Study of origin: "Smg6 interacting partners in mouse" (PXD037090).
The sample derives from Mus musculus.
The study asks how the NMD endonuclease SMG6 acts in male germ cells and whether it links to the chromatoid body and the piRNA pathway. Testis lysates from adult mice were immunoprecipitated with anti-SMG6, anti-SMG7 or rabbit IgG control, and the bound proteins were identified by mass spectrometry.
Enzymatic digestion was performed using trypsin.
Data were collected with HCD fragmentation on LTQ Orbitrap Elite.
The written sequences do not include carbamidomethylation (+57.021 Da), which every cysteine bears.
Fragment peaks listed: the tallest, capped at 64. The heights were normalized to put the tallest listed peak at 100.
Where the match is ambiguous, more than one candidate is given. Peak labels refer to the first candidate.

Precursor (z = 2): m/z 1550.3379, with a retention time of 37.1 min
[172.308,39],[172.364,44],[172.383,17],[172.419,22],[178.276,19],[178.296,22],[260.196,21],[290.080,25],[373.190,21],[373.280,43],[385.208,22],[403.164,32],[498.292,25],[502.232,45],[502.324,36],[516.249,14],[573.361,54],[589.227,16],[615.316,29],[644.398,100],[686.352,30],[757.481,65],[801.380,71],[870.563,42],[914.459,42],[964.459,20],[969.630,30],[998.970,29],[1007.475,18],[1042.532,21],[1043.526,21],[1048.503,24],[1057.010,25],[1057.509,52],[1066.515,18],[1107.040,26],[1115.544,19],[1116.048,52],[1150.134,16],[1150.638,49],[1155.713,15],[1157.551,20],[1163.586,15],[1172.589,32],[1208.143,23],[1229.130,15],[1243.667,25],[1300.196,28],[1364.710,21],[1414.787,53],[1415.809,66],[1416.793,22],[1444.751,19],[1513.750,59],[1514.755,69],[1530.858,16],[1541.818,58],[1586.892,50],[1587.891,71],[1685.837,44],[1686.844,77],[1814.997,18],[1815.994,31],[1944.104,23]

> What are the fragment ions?
y2 (260.196); y3 (373.280); y4 (502.324); y5 (573.361); y6 (644.398); y7 (757.481); y8 (870.563); y9 (969.630); y16 (1586.892); y18 (1814.997); y22^2 (1150.134); b3 (373.190); b4 (502.232); b5 (615.316); b6 (686.352); b7 (801.380); b8 (914.459); b9 (1042.532); b10 (1157.551); b13 (1513.750); b21^2 (1115.544); b18-NH3^2 (964.459); b19-H2O^2 (1007.475); b20-H2O^2 (1057.010); b20-NH3^2 (1057.509); b21-NH3^2 (1107.040); b22-NH3^2 (1163.586); p-NH3^2 (1541.818); CE internal (290.080); IAAE internal (385.208); LCE internal (403.164); LCEL internal (516.249); b9 isotope (1043.526); b13 isotope (1514.755); y16 isotope (1587.891); y18 isotope (1815.994)

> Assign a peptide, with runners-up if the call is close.
- VLCELADLQDKEVGDGTTSVVIIAAELLK: 0.90

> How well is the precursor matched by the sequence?
Theory gives m/z 1550.3283; the error is then +6.2 ppm.